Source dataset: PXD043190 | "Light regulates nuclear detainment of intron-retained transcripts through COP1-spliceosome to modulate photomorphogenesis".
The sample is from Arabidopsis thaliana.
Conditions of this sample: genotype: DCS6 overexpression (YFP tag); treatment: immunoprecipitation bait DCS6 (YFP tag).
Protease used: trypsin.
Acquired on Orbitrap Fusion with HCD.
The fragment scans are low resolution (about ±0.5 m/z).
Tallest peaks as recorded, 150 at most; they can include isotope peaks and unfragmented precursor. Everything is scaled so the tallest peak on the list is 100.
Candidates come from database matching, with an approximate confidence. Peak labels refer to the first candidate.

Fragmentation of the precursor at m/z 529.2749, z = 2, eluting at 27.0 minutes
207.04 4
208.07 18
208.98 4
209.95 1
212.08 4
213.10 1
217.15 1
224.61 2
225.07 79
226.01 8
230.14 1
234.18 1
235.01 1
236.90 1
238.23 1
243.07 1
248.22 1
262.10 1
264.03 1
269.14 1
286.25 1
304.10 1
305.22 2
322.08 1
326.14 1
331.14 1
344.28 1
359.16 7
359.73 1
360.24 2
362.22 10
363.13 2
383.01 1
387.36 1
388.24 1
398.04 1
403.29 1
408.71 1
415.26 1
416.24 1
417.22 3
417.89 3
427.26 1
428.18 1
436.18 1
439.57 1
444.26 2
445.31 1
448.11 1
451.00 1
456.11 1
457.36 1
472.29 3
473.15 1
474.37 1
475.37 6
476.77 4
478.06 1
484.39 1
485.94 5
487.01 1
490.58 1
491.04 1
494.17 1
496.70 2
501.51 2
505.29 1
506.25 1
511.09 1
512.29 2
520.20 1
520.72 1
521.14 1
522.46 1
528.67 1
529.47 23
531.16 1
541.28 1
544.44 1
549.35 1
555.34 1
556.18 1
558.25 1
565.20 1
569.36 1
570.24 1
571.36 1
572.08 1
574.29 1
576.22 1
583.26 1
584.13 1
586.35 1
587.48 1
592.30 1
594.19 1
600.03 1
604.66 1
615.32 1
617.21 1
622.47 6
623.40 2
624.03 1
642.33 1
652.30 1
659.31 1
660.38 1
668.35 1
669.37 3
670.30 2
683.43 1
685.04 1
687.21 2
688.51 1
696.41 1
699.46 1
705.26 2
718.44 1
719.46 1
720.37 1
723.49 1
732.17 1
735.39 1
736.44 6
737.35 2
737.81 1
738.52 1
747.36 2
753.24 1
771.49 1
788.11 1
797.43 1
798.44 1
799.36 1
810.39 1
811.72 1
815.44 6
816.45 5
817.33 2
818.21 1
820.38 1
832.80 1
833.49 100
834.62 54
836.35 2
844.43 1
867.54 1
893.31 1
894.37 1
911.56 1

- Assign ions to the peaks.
  362.22: y4
475.37: y5 +I
622.47: y6 +F
833.49: y8 +PN
417.22: y8^2
485.94: y9^2 +H
225.07: b2 +SH
815.44: y8-18
476.77: y9-18^2
207.04: b2-18
208.07: b2-17
363.13: y4 13C
623.40: y6 13C
834.62: y8 13C

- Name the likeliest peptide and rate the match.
  SHPNFIGGTK
Certainty: very strong, 99%
Lower-ranked matches: none found